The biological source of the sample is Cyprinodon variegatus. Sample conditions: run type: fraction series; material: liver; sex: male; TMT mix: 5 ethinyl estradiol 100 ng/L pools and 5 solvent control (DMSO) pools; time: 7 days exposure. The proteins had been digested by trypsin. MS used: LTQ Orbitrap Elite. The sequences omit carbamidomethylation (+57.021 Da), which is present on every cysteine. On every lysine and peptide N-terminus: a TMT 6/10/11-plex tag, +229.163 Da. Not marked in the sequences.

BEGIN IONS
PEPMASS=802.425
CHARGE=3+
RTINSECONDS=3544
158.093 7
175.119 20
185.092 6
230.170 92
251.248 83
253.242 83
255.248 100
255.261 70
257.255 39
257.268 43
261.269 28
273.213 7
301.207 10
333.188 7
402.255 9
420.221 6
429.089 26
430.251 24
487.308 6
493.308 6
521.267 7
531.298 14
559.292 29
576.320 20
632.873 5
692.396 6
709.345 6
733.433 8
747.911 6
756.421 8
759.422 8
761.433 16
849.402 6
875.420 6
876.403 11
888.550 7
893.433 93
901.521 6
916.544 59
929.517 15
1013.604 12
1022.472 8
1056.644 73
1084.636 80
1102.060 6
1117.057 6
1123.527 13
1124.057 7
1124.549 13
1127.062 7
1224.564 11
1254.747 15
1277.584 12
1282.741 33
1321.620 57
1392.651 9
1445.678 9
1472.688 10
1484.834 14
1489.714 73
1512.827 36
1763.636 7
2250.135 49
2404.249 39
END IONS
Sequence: AEEKPAPTTEPSSTTSGTR
Confidence in the match: very strong
Runners-up: none close
Mods: only the fixed ones
Theoretical neutral mass: 2404.2487 Da
Explained intensity: 55%
Bonds covered: 15 of 18
Protein match: UV excision repair protein RAD23 (A0A3Q2EG78)
Location: 121-139
Species: Cyprinodon variegatus
Residues the ladder does not order: P11-S12, S13-T14, G17-T18
Fragment annotation:
ion	m/z
y1+	175.119
y3+	333.188
y4+	420.221
y5+	521.267
y7+	709.345
y9+	893.433
y10+	1022.472
y11+	1123.527
y12+	1224.564
y13+	1321.620
y14+	1392.651
y15+	1489.714
b1+	301.207
b2+	430.251
b3+	559.292
b4+	916.544
b5+	1013.604
b6+	1084.636
b8+	1282.741
b9++	692.396
b10+	1512.827
y1-NH3+	158.093
y9-H2O+	875.420
y9-NH3+	876.403
y15-NH3+	1472.688
b8-H2O++	632.873
b10-H2O++	747.911
a1+	273.213
a2+	402.255
a3+	531.298
a4+	888.550
a6+	1056.644
a8+	1254.747
a10+	1484.834
int PS	185.092
int EK	487.308
cleaved tag	230.170